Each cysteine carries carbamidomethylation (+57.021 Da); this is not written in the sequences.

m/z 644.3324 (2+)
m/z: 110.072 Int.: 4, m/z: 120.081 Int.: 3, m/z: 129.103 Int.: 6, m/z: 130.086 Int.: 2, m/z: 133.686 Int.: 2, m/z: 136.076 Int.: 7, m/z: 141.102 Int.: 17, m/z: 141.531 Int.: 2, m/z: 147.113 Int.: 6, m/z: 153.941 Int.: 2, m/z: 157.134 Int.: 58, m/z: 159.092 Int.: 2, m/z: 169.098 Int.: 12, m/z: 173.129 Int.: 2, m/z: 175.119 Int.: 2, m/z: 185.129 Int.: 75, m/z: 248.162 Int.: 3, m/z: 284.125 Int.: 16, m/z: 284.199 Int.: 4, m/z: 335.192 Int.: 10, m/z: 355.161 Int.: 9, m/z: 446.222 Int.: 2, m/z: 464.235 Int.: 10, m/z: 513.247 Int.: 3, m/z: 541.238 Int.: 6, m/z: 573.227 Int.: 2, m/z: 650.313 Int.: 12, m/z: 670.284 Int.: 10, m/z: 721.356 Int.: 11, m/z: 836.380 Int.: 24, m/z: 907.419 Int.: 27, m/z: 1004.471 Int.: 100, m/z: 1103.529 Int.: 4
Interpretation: AIVPADAWESTK (almost certain)
Mods: none
Chemical formula: C58H90N14O19
Calculated mass: 1286.6507 Da
Protein match: Nitroreductase domain-containing protein (BJF96_g9253, A0A2J8DG38)
Organism: Verticillium dahliae
Observed mass: 1286.650 Da
Residues whose order the peaks leave open: A1-I2
Assignments: 1004.47 [y9] | 185.13 [b2] | 157.13 [a2] | 907.42 [y8] | 836.38 [y7] | 141.10 [int. PA-CO] | 284.13 [int. PAD] | 169.10 [int. PA] | 650.31 [y5] | 721.36 [y6] | 670.28 [int. PADAWE] | 335.19 [y3] | 464.24 [y4] | 355.16 [int. PADA] | 129.10 [y1-H2O] | 147.11 [y1] | 541.24 [int. PADAW] | 284.20 [b3] | 1103.53 [y10] | 248.16 [y2] | 130.09 [y1-NH3] | 159.09 [imm(W)] | 446.22 [y4-H2O]

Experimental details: The specimen is from Verticillium dahliae JR2. Sample details: strain: JR2; material: mycelium; medium: potato dextrose medium; time: 72 h growth; extract: GFP-Trap affinity pull-down. Protease used: trypsin. The experiment used Q Exactive HF as its mass spectrometer. Processing: isotope clusters collapsed and converted to charge 1; other peaks left as measured.